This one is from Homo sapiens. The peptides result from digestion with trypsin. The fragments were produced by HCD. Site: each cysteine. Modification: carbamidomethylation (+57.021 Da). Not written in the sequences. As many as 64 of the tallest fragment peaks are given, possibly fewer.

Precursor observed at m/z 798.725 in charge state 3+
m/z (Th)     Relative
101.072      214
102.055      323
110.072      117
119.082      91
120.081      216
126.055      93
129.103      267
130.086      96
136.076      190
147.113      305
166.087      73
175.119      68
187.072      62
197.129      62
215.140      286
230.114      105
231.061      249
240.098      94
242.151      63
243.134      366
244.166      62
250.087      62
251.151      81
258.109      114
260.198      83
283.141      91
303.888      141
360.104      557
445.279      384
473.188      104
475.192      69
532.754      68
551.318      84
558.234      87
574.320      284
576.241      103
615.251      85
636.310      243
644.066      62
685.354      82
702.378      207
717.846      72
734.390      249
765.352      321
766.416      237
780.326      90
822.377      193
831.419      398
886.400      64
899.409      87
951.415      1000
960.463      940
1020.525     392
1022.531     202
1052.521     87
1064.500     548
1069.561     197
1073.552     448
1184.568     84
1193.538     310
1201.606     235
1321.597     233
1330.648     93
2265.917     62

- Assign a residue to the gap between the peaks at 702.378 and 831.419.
  The gap comes to 129.041. The residue that fits is glutamate (E), residue mass 129.043.

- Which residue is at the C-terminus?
  Lysine (K)

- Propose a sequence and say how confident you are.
  1. HLEQQEGQ(+0.98)LEQLEEQEGQLK [strong]

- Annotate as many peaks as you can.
  101.072: imm. Q, 102.055: imm. E, 110.072: imm. H, 129.103: y1-H2O, 130.086: y1-NH3, 147.113: y1, 187.072: EG internal, 215.140: LE-CO internal, 230.114: EQ-CO internal, 240.098: EQ-H2O internal, 242.151: QL internal, 243.134: LE internal, 251.151: b2, 258.109: EQ internal, 260.198: y2, 445.279: y4, 532.754: b9²⁺, 574.320: y5, 636.310: b5, 685.354: y6-NH3, 702.378: y6, 717.846: b12²⁺, 765.352: b6, 822.377: b7, 831.419: y7, 951.415: b8, 960.463: y8, 1064.500: b9, 1073.552: y9, 1184.568: y10-NH3, 1193.538: b10, 1201.606: y10, 1321.597: b11, 1330.648: y11

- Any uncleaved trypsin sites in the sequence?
  None were missed.

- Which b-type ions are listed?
  b2, b5, b6, b7, b8, b9, b10, b11 and b12.

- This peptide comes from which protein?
  Involucrin (IVL, P07476), residues 325 to 344.